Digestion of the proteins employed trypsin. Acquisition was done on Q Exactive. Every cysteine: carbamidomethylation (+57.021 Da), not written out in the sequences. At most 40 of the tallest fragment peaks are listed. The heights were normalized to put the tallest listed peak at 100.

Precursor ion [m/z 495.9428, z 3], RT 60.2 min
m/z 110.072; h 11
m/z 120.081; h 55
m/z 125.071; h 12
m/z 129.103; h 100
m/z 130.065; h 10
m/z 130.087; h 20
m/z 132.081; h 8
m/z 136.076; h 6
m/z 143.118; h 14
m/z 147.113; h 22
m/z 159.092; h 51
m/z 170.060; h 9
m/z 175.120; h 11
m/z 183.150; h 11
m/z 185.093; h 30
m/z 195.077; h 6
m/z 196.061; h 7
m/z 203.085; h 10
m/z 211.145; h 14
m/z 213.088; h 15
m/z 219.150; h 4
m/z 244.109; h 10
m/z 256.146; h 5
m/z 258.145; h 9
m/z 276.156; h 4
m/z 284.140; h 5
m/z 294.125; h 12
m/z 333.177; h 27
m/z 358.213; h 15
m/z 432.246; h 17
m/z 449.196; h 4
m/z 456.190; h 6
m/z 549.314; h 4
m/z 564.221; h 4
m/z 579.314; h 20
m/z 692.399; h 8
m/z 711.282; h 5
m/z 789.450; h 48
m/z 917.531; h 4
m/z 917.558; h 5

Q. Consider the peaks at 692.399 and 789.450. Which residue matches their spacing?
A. Gap of 97.051 observed, consistent with residue mass 97.053 for proline (P).

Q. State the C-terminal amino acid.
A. Lysine, i.e. K.

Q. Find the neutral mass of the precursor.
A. Result 1484.807 Da; calc: (m/z − 1.00728) × 3.

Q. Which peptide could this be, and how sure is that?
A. DPWGIKPLFVGEK - 99%

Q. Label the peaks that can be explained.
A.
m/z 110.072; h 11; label ?
m/z 120.081; h 55; label F immonium
m/z 125.071; h 12; label ?
m/z 129.103; h 100; label y1-H2O
m/z 130.065; h 10; label ?
m/z 130.087; h 20; label y1-NH3
m/z 132.081; h 8; label ?
m/z 136.076; h 6; label ?
m/z 143.118; h 14; label ?
m/z 147.113; h 22; label y1
m/z 159.092; h 51; label W immonium
m/z 170.060; h 9; label ?
m/z 175.120; h 11; label ?
m/z 183.150; h 11; label int. PL-CO
m/z 185.093; h 30; label a2
m/z 195.077; h 6; label b2-H2O
m/z 196.061; h 7; label ?
m/z 203.085; h 10; label ?
m/z 211.145; h 14; label int. PL
m/z 213.088; h 15; label b2
m/z 219.150; h 4; label ?
m/z 244.109; h 10; label int. WG
m/z 256.146; h 5; label int. PW-CO
m/z 258.145; h 9; label y2-H2O
m/z 276.156; h 4; label y2
m/z 284.140; h 5; label int. PW
m/z 294.125; h 12; label ?
m/z 333.177; h 27; label y3
m/z 358.213; h 15; label int. PLF
m/z 432.246; h 17; label y4
m/z 449.196; h 4; label ?
m/z 456.190; h 6; label b4
m/z 549.314; h 4; label ?
m/z 564.221; h 4; label ?
m/z 579.314; h 20; label y5
m/z 692.399; h 8; label y6
m/z 711.282; h 5; label ?
m/z 789.450; h 48; label y7
m/z 917.531; h 4; label ?
m/z 917.558; h 5; label ?

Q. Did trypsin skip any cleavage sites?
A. No missed cleavages.

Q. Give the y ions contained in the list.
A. y1, y2, y3, y4, y5, y6 and y7.

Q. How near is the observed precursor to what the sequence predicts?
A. With a calculated m/z of 495.9415, the error comes to +2.6 ppm.